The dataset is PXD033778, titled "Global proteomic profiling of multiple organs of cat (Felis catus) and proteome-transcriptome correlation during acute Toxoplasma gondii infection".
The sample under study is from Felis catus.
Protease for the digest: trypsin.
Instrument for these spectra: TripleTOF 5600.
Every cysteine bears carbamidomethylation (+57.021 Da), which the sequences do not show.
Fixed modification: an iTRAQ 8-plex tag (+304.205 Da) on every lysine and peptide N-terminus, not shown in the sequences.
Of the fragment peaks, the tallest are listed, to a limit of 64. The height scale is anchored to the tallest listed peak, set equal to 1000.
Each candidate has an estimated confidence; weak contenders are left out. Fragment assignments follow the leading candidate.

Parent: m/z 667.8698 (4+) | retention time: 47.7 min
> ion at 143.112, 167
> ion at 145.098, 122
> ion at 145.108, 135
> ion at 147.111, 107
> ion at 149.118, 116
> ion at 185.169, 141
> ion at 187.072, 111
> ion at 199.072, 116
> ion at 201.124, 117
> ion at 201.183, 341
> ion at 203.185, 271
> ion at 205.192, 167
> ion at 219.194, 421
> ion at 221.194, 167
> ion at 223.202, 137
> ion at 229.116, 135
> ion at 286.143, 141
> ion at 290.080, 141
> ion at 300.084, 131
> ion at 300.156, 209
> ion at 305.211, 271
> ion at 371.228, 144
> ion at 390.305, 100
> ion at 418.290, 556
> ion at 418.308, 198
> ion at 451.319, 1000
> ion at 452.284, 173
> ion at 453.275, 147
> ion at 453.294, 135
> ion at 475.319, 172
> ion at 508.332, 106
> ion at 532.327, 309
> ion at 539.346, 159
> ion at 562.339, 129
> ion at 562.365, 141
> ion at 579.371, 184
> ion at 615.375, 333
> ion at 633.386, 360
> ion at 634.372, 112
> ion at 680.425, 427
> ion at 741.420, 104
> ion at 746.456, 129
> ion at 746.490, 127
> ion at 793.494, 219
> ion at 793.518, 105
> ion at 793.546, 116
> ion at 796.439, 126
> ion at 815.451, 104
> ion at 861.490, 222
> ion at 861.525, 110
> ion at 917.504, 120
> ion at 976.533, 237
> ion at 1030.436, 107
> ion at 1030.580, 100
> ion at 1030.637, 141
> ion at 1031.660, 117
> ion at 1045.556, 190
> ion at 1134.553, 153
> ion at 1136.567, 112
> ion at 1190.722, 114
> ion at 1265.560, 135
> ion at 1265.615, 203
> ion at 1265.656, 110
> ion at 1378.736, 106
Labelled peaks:
y1 +K: 451.319
y2 +Q: 579.371
y3 +T: 680.425
y4 +L: 793.518
b1 +L: 418.290
b2 +G: 475.319
b4 +GT: 633.386
b5 +I: 746.456
b6 +D: 861.490
b7 +D: 976.533
b8 +C: 1136.567
b9 +E: 1265.615
b4-18: 615.375
a1: 390.305
int(EGL): 300.156
intact tag: 305.211
Ranking:
1) LGGTIDDCELVEGLVLTQK 99%
Elemental formula: C102[13C]14H198N28[15N]2O38S | Theoretical neutral mass: 2667.4614 Da | Precursor error: -4.2 ppm | Explained intensity: 39% | Bond coverage: 12 of 18 | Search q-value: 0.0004 | Stretches of unproven order: G3-T4, L10-V15